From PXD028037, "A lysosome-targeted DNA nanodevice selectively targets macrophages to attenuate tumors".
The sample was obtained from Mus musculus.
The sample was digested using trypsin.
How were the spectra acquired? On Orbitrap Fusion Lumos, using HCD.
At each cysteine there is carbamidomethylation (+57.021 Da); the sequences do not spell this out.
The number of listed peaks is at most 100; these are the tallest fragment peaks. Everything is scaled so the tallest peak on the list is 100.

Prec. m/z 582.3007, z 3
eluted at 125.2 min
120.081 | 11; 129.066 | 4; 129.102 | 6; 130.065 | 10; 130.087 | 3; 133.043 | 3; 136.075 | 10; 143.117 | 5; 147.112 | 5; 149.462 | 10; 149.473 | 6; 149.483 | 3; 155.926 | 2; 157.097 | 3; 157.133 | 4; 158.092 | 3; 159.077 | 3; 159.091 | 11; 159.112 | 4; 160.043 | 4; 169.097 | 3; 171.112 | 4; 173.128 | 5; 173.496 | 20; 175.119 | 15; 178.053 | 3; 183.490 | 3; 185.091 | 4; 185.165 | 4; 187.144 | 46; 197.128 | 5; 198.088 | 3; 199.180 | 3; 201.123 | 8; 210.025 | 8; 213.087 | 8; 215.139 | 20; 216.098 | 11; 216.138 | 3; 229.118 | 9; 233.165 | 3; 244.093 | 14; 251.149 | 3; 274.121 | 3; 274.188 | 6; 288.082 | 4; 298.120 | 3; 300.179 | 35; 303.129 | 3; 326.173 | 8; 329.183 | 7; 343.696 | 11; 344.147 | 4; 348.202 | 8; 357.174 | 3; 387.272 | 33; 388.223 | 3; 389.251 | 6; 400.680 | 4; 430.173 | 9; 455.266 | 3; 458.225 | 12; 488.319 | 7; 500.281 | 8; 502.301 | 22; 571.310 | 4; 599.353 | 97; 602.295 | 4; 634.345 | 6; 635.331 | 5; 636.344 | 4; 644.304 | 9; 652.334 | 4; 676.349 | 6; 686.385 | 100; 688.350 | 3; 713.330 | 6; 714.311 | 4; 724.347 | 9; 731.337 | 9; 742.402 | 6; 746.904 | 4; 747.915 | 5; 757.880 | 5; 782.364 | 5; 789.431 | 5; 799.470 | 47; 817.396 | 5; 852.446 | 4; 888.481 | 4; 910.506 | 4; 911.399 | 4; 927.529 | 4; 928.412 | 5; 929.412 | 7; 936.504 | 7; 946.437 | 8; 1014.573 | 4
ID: TLNEWSSQISPDLVR
Probability correct: 99%
PTMs: none
Chemical formula: C76H121N21O26
Monoisotopic mass: 1743.8792 Da
Error: +0.6 ppm
Intensity explained: 66%
Protein match: Glutamate--cysteine ligase regulatory subunit (Gclm, O09172)
Position in protein: 50-64
Organism: Mus musculus
Observed mass: 1743.880 Da
Labelled peaks: y1 175.12, y2 274.19, y3 387.27, y4 502.30, y5 599.35, y5^2+ 300.18, y6 686.39, y6^2+ 343.70, y7 799.47, y8 927.53, b2 215.14, b3 329.18, b4 458.23, b5 644.30, b6 731.34, b8 946.44, y1-NH3 158.09, y8-NH3 910.51, y8-H2O^2+ 455.27, y11-H2O^2+ 635.33, b2-H2O 197.13, b6-H2O 713.33, b6-NH3 714.31, b8-H2O 928.41, a2 187.14, int SP-CO 157.10, int IS-CO 173.13, int SP 185.09, int SQ-H2O 198.09, int IS 201.12, int PD 213.09, int SQ 216.10, int DL 229.12, int NE 244.09, int WS 274.12, int SSQ 303.13, int PDL 326.17, int NEW 430.17, immonium W 159.09